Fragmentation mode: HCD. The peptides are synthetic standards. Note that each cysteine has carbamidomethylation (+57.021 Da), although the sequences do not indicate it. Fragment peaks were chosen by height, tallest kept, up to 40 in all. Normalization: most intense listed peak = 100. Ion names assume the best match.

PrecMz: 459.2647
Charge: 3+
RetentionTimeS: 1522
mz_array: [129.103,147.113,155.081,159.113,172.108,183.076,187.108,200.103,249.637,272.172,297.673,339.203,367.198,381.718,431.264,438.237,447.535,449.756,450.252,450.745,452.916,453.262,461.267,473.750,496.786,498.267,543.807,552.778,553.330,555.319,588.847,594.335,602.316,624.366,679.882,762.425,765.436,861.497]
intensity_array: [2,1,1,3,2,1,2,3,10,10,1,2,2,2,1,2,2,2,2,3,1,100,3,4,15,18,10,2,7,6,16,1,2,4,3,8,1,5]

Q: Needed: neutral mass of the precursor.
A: 1374.772 Da, where the mass equals 3 times (m/z − 1.00728).

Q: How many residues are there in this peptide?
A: The peptide has 13 residues.

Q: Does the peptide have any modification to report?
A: No reportable modification.

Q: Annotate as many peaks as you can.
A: {"y2 +PR": 272.172, "y4 +PE": 498.267, "y4^2": 249.637, "y8^2": 461.267, "y9^2 +A": 496.786, "y10^2 +L": 553.330, "y11^2 +A": 588.847, "y12^2 +A": 624.366, "b2 +QA": 200.103, "b2-NH3": 183.076, "b4-NH3": 367.198, "b5-NH3": 438.237, "b6-NH3": 594.335, "b6-NH3^2": 297.673, "b8-NH3": 762.425, "b8-NH3^2": 381.718, "b9-NH3": 861.497, "b11-H2O^2": 543.807, "a2": 172.108, "parent-H2O^3": 453.262}

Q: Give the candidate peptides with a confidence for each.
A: QAALARPAVPEPR
Match probability: 0.99
Alternative assignments: none close

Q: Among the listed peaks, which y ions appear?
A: y2, y4, y8, y9, y10, y11 and y12.

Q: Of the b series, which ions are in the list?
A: b2.